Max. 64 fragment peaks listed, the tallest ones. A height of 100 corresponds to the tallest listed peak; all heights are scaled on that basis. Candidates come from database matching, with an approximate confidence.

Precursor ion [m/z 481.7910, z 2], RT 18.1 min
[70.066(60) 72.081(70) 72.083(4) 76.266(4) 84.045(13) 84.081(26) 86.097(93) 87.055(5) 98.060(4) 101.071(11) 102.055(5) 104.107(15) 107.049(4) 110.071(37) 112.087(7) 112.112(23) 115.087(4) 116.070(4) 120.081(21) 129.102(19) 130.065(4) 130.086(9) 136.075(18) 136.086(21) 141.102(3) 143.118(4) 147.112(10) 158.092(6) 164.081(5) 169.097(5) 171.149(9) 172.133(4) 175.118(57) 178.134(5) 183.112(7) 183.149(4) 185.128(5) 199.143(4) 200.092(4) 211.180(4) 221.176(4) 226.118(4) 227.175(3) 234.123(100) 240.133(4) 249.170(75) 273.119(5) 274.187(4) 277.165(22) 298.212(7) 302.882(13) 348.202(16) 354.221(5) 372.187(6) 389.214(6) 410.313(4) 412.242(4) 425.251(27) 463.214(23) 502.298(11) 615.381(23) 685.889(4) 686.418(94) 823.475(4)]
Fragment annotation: 175.118 y1 | 389.214 y3 | 502.298 y4 | 615.381 y5 | 686.418 y6 | 823.475 y7 | 412.242 y7²⁺ | 277.165 b2 | 348.202 b3 | 158.092 y1-NH3 | 273.119 y2-NH3 | 372.187 y3-NH3 | 112.112 a1 | 249.170 a2 | 185.128 int AL | 227.175 int LL | 298.212 int ALL | 72.081 imm V | 86.097 imm L/I | 110.071 imm H | 112.087 imm R-NH3
Assignment: (+26)-IHALLVDR, probability 90%
Mods: an acetaldehyde adduct on the N-terminus | Error: -3.6 ppm | Share of listed intensity explained: 53% | Bonds covered: 6 of 7 | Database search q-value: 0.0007 | From protein: Sarcalumenin (Srl, Q7TQ48) | Residues: 341-348 | Observed mass: 961.567 Da | Residues the ladder does not order: V6-D7

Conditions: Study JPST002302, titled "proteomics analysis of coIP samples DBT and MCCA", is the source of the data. Biological source: Mus musculus. Conditions of this sample: treatment: anti-MCCA antibody pull-down. Protein cleavage by trypsin. Fragmentation was carried out by HCD, with Q Exactive as the instrument.